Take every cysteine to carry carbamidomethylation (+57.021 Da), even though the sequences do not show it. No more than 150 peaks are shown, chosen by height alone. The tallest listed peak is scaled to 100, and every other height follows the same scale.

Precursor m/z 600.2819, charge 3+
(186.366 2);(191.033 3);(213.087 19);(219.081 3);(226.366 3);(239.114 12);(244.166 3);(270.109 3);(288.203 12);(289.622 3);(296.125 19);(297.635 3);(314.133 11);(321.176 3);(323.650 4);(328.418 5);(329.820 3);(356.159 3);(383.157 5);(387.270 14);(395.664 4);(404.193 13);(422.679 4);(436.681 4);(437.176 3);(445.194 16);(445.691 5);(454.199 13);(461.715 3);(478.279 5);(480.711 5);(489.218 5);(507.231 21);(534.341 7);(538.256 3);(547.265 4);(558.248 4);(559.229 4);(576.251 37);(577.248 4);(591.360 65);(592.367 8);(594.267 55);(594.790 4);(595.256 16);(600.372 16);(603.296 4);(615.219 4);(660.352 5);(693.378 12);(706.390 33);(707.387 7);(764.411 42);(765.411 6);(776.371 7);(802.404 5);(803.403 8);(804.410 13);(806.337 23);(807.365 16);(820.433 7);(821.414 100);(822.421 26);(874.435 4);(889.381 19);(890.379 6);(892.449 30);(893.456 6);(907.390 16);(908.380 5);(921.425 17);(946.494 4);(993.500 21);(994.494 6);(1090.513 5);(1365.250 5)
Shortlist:
1) HTGPNSPDTAN[Deamidated]DGFVRL (very strong)
PTMs: deamidation on N11
Precursor error: -2.4 ppm
Share of listed intensity explained: 69%
Bonds covered: 11 of 16
Neutral mass: 1797.824 Da
Order taken from the database: H1-T2, G3-N5, P7-D8, R16-L17
Explained peaks:
213.087  int(PD)
239.114  b2+
288.203  y2+
296.125  int(PDT-H2O)
297.635  b6++
314.133  int(PDT)
356.159  int(GPNS)
387.270  y3+
445.194  b9-H2O++
445.691  b9-H2O++ isotope
454.199  b9++
480.711  b10-H2O++
489.218  b5-H2O+
507.231  b5+
534.341  y4+
576.251  b6-H2O+
591.360  y5+
592.367  y5+ isotope
594.267  b6+
603.296  y11++
706.390  y6+
803.403  y7-H2O+
806.337  b8+
821.414  y7+
822.421  y7+ isotope
874.435  y8-H2O+
889.381  b9-H2O+
890.379  b9-H2O+ isotope
892.449  y8+
893.456  y8+ isotope
907.390  b9+
993.500  y9+
994.494  y9+ isotope
1090.513  y10-H2O+

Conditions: The material is from Homo sapiens. Conditions of this sample: run type: fraction series; material: cell lysate tryptic digest; method: 2D SCX-RP UHPLC-MS/MS, long gradients; fraction: SCX 50 mM salt step. Acquired with HCD fragmentation.